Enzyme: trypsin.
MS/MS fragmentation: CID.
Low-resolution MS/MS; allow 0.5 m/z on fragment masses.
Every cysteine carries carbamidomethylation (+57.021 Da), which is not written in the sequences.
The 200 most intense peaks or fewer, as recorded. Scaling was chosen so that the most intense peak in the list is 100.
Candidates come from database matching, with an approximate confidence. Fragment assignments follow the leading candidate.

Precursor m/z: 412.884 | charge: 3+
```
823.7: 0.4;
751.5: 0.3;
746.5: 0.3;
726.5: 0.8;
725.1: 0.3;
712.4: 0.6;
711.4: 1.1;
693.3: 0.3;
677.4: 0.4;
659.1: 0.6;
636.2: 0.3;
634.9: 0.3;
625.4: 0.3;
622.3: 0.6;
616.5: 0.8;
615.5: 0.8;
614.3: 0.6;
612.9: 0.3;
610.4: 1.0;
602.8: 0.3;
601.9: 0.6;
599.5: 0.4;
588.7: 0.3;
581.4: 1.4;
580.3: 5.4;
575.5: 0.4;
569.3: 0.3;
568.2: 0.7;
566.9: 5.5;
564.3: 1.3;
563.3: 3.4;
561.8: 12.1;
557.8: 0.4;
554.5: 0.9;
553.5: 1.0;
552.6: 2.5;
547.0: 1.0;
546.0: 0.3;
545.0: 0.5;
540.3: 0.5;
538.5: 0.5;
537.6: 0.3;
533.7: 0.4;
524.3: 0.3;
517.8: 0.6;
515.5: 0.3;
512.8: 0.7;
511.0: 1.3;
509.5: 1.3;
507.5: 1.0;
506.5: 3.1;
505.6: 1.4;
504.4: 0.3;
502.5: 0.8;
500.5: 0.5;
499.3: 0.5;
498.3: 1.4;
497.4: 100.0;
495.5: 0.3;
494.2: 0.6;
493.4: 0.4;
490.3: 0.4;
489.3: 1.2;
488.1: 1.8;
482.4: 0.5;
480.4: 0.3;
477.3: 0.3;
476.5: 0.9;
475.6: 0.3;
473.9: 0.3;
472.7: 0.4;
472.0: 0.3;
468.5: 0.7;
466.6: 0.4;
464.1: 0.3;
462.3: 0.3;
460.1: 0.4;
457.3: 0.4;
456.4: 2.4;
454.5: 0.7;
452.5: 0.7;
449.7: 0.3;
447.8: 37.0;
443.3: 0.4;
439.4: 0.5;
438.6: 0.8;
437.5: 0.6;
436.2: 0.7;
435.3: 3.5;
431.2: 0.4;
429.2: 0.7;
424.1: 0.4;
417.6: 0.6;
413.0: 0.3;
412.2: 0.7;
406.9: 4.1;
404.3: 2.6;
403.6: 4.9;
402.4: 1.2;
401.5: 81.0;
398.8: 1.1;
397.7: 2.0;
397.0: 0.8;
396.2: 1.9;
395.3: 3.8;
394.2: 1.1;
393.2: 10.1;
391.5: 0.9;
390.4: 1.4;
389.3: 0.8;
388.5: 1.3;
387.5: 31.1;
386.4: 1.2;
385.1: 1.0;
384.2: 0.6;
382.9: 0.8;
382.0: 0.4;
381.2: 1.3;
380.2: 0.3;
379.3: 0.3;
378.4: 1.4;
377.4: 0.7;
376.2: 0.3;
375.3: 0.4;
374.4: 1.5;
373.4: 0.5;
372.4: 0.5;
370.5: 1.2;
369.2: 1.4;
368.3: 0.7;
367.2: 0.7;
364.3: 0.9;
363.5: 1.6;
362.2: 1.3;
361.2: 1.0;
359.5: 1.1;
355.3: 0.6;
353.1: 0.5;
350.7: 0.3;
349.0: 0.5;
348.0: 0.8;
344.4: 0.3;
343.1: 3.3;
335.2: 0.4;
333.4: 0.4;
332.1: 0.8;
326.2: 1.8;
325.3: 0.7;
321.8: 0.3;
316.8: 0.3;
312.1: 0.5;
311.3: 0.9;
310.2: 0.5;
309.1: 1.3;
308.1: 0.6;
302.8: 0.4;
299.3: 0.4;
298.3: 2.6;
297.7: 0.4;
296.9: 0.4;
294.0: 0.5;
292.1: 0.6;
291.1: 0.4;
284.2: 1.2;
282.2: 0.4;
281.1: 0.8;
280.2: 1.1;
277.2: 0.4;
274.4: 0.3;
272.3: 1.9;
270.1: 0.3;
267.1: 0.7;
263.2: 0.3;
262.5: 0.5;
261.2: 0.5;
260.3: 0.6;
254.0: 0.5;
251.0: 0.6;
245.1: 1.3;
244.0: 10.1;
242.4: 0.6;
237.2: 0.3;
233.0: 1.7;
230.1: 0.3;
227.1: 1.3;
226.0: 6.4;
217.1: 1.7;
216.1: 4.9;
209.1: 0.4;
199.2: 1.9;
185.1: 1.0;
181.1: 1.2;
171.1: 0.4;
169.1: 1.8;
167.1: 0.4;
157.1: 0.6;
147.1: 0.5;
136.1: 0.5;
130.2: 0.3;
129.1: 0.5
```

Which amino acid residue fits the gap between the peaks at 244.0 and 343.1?
The gap comes to 99.1. The residue that fits is valine (V), residue mass 99.1.

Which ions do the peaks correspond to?
y3 +YPR (435.3), y4 +K (563.3), y7++ +APY (447.8), y8++ +V (497.4), y9++ +E (561.8), b2 +NE (244.0), b3 +V (343.1), b7++ (401.5), b2-H2O (226.0), a2 (216.1), b7-NH3++ or b7-H2O++ (393.2), parent-H2O+++ (406.9), y3 isotope (436.2), y4 isotope (564.3)

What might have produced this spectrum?
* NEVAPYKYPR (99%)

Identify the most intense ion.
The annotation at m/z 497.4 is y8++, which stands for the last 8 residues (VAPYKYPR), charge 2+.